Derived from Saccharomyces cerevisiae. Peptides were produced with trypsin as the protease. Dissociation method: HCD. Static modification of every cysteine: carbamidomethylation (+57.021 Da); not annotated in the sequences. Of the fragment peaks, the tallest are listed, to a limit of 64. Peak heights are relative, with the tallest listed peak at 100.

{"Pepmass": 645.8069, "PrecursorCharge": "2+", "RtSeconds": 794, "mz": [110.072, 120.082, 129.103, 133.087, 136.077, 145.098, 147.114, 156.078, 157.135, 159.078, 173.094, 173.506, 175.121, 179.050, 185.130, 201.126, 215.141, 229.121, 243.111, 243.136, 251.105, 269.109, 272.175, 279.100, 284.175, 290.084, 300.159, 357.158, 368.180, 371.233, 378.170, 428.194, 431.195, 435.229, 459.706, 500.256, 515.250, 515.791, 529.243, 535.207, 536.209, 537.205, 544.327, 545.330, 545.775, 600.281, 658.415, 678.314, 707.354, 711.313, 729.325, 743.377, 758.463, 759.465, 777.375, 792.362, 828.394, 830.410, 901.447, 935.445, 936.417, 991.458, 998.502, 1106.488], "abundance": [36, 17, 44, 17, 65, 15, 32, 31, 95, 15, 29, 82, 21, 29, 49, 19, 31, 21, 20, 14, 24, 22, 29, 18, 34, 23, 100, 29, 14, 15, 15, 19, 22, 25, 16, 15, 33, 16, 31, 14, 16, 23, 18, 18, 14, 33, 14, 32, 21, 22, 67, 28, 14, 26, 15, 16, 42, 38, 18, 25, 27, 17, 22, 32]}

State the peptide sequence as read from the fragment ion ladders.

The neutral mass calculated from the precursor m/z 645.8069 and charge 2+ is 1289.599 Da.

Stepping through the y ions from the C-terminus, beginning from water plus a proton (19.018):
y1 156.078: +137.060 = H
y2 243.111: +87.033 = S
y3 357.158: +114.047 = N
y4 428.194: +71.036 = A
y5 529.243: +101.049 = T
y6 600.281: +71.038 = A
y7 729.325: +129.044 = E
y8 828.394: +99.069 = V
y9 991.458: +163.064 = Y
y10 1106.488: +115.030 = D
From the last y ion up to MH+: 184.12 = maybe A + L/I; order not shown

The b series goes from the N-terminus, and its starting value is a proton (1.007):
b2 185.130: +184.123 = maybe A + L/I; order not shown
b3 300.159: +115.029 = D

Reading, N- to C-terminus: [184.123 Da]DYVEATANSH (unresolved stretches are given as masses).

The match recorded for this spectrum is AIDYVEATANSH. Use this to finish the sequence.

The gap of 184.123 is AI, calculated 184.121.
Its calculated mass is 1289.589 Da, and the precursor gives 1289.599.

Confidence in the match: confident
Peaks accounted for: H immonium 110.07, Y immonium 136.08, y1 156.08, a2 157.14, b2 185.13, y2 243.11, b3 300.16, y3 357.16, internal-DYV 378.17, y4 428.19, y5 529.24, y6 600.28, y7-H2O 711.31, y7 729.33, y8 828.39, y9 991.46, y10 1106.49